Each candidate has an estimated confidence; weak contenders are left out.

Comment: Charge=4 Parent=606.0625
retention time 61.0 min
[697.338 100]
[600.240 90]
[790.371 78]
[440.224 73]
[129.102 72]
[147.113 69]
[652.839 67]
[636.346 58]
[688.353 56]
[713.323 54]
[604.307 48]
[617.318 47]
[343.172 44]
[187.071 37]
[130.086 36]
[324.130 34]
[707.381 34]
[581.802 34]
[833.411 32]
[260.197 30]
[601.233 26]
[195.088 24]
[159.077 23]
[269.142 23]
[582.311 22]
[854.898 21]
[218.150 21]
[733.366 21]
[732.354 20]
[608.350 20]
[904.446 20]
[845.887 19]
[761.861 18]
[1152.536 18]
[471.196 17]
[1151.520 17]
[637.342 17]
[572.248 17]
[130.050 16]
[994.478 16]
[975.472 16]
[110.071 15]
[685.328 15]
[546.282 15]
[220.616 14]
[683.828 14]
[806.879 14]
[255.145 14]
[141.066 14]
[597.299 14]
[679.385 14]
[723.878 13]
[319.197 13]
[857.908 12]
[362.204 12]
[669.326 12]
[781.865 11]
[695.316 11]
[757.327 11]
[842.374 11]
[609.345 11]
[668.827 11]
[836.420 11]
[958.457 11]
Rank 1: DK[+57.0215]LAQQHAAAAAAAAAATNQQGSAK
How sure: 0.20
Could also be: DKLAQQH[+57.0215]AAAAAAAAAATNQQGSAK (prob. 0.20); D[+57.0215]KLAQQHAAAAAAAAAATNQQGSAK (prob. 0.10); [+57.0215]-DKLAQQHAAAAAAAAAATNQQGSAK (prob. 0.05)
Same sequence; the site is what is uncertain.
Measured neutral mass: 2420.221 Da
Fragment annotation (best match): 110.071 = immonium H, 129.102 = y1-H2O, 130.086 = y1-NH3, 147.113 = y1, 218.150 = y2, 362.204 = y4, 546.282 = b10^2, 581.802 = b11^2, 617.318 = b12^2, 652.839 = b13^2, 688.353 = b14^2, 723.878 = b15^2, 732.354 = y7, 833.411 = y8, 836.420 = b18-H2O^2, 904.446 = y9, 958.457 = y10-NH3, 975.472 = y10

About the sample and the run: Origin (species): Mus musculus. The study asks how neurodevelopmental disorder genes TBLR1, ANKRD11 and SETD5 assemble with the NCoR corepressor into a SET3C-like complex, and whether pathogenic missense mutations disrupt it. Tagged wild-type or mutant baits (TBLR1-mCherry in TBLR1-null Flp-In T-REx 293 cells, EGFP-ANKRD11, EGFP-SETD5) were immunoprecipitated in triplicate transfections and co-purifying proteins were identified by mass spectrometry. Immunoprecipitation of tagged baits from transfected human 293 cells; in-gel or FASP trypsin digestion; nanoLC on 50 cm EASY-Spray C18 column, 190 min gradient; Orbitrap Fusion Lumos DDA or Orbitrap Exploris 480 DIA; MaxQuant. Recorded for this sample: strain: Flp-In T-REx 293; material: cells; genotype: TBLR1 knockout; treatment: bait: wild-type TBLR1-mCherry. The proteins were cleaved with trypsin. Which fragmentation method? HCD.